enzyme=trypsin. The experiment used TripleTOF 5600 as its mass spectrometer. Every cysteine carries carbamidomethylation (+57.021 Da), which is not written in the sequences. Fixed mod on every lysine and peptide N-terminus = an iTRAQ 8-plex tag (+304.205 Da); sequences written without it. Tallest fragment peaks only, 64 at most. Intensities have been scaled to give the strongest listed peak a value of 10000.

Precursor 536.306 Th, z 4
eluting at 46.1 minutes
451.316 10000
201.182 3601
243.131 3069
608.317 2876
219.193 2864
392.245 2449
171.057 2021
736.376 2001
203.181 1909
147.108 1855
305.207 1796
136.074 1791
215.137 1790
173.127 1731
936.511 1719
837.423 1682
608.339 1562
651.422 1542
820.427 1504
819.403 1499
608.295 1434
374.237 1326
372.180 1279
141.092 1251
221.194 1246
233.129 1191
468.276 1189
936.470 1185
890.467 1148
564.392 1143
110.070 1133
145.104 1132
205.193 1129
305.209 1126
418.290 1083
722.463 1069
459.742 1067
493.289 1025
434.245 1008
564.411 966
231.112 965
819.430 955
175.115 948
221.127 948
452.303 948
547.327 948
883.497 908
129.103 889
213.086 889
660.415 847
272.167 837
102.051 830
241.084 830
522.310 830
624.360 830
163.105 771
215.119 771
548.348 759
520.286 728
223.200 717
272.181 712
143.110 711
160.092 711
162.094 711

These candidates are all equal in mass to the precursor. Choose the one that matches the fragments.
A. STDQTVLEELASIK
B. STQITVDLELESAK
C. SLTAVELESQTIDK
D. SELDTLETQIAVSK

Answer: A
Matched b and y ion counts: 11 for A, 4 for B, 2 for C and 2 for D.

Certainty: high, 99%
Ion assignments: 392.245 (b1); 451.316 (y1); 493.289 (b2); 547.327 (y7++); 564.411 (y2); 608.317 (b3); 651.422 (y3); 722.463 (y4); 736.376 (b4); 819.403 (b5-H2O); 837.423 (b5); 936.511 (b6)